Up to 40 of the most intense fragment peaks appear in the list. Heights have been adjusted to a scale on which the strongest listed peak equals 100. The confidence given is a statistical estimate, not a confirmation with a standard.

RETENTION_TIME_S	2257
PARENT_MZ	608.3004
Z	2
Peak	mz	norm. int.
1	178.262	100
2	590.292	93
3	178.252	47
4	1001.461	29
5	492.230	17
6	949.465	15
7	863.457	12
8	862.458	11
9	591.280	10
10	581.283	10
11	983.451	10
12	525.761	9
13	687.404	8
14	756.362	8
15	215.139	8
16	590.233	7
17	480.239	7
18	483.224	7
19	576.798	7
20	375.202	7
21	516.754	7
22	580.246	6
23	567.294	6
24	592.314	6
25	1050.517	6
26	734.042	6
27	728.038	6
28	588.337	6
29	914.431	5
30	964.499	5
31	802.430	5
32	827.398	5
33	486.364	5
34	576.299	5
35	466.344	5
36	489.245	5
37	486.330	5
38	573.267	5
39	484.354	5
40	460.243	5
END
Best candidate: ITSSAKVDM(ox)TF
Estimated confidence: confident, 99%
Could also be: none close
Mods: oxidation on M9; Chemical formula: C52H86N12O19S; Calculated mass: 1214.5853 Da; Error: +0.8 ppm; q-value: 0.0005; Protein match: Peptidyl-prolyl cis-trans isomerase FKBP8 (FKBP8, Q14318); Protein positions: 251-261; Species: Homo sapiens; Neutral mass: 1214.586 Da; Order not fixed by the main ion series: I1-T2
Ion assignments: {"y6": 756.362, "y7": 827.398, "y8": 914.431, "y9": 1001.461, "b2": 215.139, "b5": 460.243, "b6": 588.337, "b7": 687.404, "b8": 802.430, "b9": 949.465, "b10": 1050.517, "b10++": 525.761, "y9-H2O": 983.451, "y9-H2O++": 492.230, "b10-H2O++": 516.754, "parent-CH4SO++": 576.299, "parent-CH4SO++ isotope": 576.798}

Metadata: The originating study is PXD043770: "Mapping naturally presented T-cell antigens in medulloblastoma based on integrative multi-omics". The sample derives from Homo sapiens. The sample: material: brain tumor tissue; clinical group: medulloblastoma; extract: HLA class I immunoprecipitation (W6/32). Take into account that no protease digestion was applied to these peptides. Fragmentation by CID; spectra measured on Orbitrap Fusion Lumos.